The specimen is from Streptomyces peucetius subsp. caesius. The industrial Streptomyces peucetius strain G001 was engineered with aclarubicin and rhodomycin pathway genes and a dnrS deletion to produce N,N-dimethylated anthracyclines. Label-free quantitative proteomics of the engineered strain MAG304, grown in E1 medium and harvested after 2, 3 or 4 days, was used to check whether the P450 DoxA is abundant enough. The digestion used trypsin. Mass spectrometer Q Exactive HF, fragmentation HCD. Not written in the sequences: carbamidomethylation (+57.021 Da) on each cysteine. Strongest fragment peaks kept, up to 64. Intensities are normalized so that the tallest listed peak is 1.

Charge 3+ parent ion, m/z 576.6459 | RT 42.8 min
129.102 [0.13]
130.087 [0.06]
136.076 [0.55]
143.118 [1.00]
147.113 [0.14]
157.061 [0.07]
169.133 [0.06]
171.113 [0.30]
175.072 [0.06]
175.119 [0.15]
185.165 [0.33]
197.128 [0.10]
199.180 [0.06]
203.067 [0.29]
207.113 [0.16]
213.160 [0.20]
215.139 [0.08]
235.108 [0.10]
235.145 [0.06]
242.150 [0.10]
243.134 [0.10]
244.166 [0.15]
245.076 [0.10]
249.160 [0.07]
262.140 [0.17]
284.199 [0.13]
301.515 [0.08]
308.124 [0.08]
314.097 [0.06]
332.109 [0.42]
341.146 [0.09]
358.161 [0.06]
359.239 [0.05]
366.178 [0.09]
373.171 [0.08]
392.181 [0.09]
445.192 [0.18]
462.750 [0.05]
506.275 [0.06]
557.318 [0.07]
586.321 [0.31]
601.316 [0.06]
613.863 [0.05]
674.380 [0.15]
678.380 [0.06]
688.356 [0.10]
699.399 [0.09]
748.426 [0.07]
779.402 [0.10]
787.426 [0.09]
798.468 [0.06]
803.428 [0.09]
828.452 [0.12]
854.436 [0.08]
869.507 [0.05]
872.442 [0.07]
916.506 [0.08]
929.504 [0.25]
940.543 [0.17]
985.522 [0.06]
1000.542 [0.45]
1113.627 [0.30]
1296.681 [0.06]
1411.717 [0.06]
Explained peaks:
147.113  y1 +K
262.140  y2 +D
601.316  y5 +PIE
828.452  y7 +AR
929.504  y8 +T
1000.542  y9 +A
1113.627  y10 +L
557.318  y10(2+)
613.863  y11(2+) +L
678.380  y12(2+) +E
779.402  y14(2+) +SD
171.113  b2 +AV
373.171  b4 +SD
129.102  y1-H2O
130.087  y1-NH3
143.118  a2
314.097  int(SDE-H2O)
332.109  int(SDE)
358.161  int(DEL)
445.192  int(SDEL)
Peptide call: AVSDELLATARPIEDK
P(correct): 0.99
Modifications: none | Molecular formula: C74H126N20O27 | Calculated mass: 1726.9101 Da | Mass error: +3.3 ppm | Measured neutral mass: 1726.916 Da | Order not fixed by the main ion series: A1-V2, S3-D4, A10-R11, P12-E14